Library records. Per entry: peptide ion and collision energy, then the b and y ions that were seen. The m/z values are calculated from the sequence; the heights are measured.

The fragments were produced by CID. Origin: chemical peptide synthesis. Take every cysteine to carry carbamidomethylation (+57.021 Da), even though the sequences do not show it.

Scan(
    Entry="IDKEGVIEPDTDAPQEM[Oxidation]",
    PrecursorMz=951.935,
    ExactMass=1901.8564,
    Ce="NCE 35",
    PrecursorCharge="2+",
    mass=[486.256,520.207,543.277,591.244,642.346,692.336,706.271,755.430,804.891,807.319,837.880,869.413,884.472,895.393,922.346,981.525,1019.399,1096.552,1148.441,1197.600,1261.525,1312.627,1360.594,1383.664,1417.615,1546.658,1608.775,1737.818],
    height=[30,380,20,120,140,30,30,360,10,50,40,100,850,30,30,20,1000,110,330,80,140,160,20,400,30,20,50,20],
    assignment=["b4","y4","b5","y5","b6","b13(2+)","y6","b7","b15(2+)","y7","y15(2+)","b16(2+)","b8","y16(2+)","y8","b9","y9","b10","y10","b11","y11","b12","y12","b13","y13","y14","b15","b16"]
)

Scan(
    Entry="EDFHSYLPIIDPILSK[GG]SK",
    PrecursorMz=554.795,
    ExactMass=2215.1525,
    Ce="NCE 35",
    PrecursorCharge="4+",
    mass=[234.145,338.703,442.266,443.771,446.695,476.283,479.961,495.222,501.285,529.204,563.315,608.306,614.369,662.895,665.819,676.399,714.346,719.437,770.888,779.299,827.430,886.536,892.384],
    height=[20,50,350,130,90,30,20,20,20,30,100,10,30,1000,50,130,80,10,30,10,10,10,60],
    assignment=["y2","y5(2+)","y11(3+)","y7(2+)","b7(2+)","y3","y12(3+)","b8(2+)","y8(2+)","b4","y4","b10(2+)","y10(2+)","y11(2+)","b11(2+)","y5","b12(2+)","y12(2+)","b13(2+)","b6","b14(2+)","y7","b7"]
)

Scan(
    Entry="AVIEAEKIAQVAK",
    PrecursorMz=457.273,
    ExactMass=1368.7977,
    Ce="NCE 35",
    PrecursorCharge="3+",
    mass=[171.113,445.277,479.290,516.314,543.811,600.353,649.888],
    height=[50,10,30,20,90,1000,20],
    assignment=["b2","y4","y9(2+)","y5","y10(2+)","y11(2+)","y12(2+)"]
)

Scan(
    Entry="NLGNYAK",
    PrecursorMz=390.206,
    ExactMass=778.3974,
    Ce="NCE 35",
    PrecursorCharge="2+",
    mass=[228.134,333.184,381.213,495.256,552.278,665.362],
    height=[290,40,340,10,1000,20],
    assignment=["b2","y6(2+)","y3","y4","y5","y6"]
)

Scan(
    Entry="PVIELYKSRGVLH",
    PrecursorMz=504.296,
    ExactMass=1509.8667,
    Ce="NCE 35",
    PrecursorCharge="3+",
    mass=[156.077,197.128,213.129,269.161,310.213,334.696,398.743,422.252,425.251,439.255,465.768,480.275,536.817,543.819,552.339,581.352,601.338,621.864,657.880,668.384,678.406,707.414,715.403,796.479,959.542],
    height=[110,120,20,30,30,30,20,40,50,100,40,110,110,30,40,30,190,40,1000,70,340,280,30,30,10],
    assignment=["y1","b2","y4(2+)","y2","b3","y6(2+)","y7(2+)","b7(2+)","y4","b4","b8(2+)","y8(2+)","y9(2+)","b9(2+)","b5","y5","y10(2+)","b11(2+)","y11(2+)","y6","b12(2+)","y12(2+)","b6","y7","y8"]
)

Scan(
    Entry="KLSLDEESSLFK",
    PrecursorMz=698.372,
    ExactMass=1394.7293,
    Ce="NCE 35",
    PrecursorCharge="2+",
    mass=[242.186,294.181,329.218,355.690,407.265,442.302,477.724,494.297,557.329,581.329,625.319,634.324,686.372,710.372,815.415,839.415,902.447,954.441,989.479,1067.526,1102.563,1154.558,1249.631,1267.642],
    height=[70,130,20,10,40,50,10,60,220,160,20,40,60,120,90,410,30,380,70,220,270,1000,260,530],
    assignment=["b2","y2","b3","y6(2+)","y3","b4","y8(2+)","y4","b5","y5","b11(2+)","y11(2+)","b6","y6","b7","y7","b8","y8","b9","y9","b10","y10","b11","y11"]
)

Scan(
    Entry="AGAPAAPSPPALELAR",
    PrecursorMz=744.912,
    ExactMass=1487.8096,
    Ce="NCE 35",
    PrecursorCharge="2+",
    mass=[297.156,368.193,439.230,488.283,525.801,561.319,623.315,645.364,680.883,866.509,953.541,1050.594,1121.631,1192.668],
    height=[20,70,320,10,10,20,30,480,50,70,20,1000,60,10],
    assignment=["b4","b5","b6","y4","y10(2+)","y11(2+)","b8","y13(2+)","y14(2+)","y8","y9","y10","y11","y12"]
)

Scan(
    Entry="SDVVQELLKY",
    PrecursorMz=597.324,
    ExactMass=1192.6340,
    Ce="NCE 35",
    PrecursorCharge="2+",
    mass=[182.081,203.066,302.135,310.176,397.226,401.203,423.260,496.295,506.787,529.262,536.344,553.808,658.304,665.387,771.388,793.445,884.472,892.514,991.582,1012.567],
    height=[190,20,120,240,10,130,120,40,550,100,30,30,130,60,150,130,1000,90,50,640],
    assignment=["y1","b2","b3","y2","y6(2+)","b4","y3","y8(2+)","b9(2+)","b5","y4","y9(2+)","b6","y5","b7","y6","b8","y7","y8","b9"]
)

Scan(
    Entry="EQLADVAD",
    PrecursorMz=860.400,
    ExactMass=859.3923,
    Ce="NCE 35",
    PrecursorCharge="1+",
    mass=[371.193,442.230,490.214,557.257,603.298,656.325,727.362],
    height=[30,40,40,70,80,1000,800],
    assignment=["b3","b4","y5","b5","y6","b6","b7"]
)

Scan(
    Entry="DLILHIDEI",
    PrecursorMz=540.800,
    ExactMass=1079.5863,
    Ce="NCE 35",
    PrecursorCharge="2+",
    mass=[229.118,261.145,296.676,313.661,342.202,353.218,376.171,410.732,426.745,455.286,475.253,489.255,592.345,626.314,705.429,739.398,820.456,852.483,949.499],
    height=[244,49,73,49,219,49,73,122,171,98,951,73,98,122,146,488,293,488,1000],
    assignment=["b2","y2","b5(2+)","y5(2+)","b3","b6(2+)","y3","b7(2+)","y7(2+)","b4","b8(2+)","y4","b5","y5","b6","y6","b7","y7","b8"]
)

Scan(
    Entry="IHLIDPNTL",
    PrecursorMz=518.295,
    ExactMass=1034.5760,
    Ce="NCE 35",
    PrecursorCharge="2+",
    mass=[233.150,251.150,364.234,402.224,444.245,452.748,477.318,559.272,592.345,803.441,904.489],
    height=[60,30,30,20,340,1000,130,110,300,140,90],
    assignment=["y2","b2","b3","b7(2+)","y4","b8(2+)","b4","y5","b5","b7","b8"]
)

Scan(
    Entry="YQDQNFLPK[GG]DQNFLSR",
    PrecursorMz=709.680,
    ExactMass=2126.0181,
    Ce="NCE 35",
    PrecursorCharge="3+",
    mass=[262.151,292.129,375.235,407.156,522.303,561.289,609.815,636.346,649.258,666.357,682.318,739.891,746.347,764.405,796.326,796.913,876.902,879.432,909.410,918.455,1218.623],
    height=[10,40,20,10,20,20,1000,30,30,100,20,10,10,40,40,50,10,50,90,140,60],
    assignment=["y2","b2","y3","b3","y4","y8(2+)","y9(2+)","y5","b5","y10(2+)","b10(2+)","y11(2+)","b11(2+)","y6","b6","y12(2+)","b13(2+)","y7","b7","y14(2+)","y9"]
)

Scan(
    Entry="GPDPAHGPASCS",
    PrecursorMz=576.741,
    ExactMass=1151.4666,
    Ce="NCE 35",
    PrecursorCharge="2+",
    mass=[266.081,270.108,353.113,367.161,400.688,424.150,438.198,442.190,444.204,499.703,521.202,524.219,548.230,632.279,715.283,729.331,786.320,800.369,883.373,887.401,998.400,1047.431],
    height=[160,310,110,30,30,30,130,230,100,40,80,1000,60,80,130,20,20,410,500,320,50,10],
    assignment=["y2","b3","y3","b4","b9(2+)","y4","b5","y9(2+)","b10(2+)","y10(2+)","y5","b11(2+)","y11(2+)","b7","y7","b8","y8","b9","y9","b10","y10","b11"]
)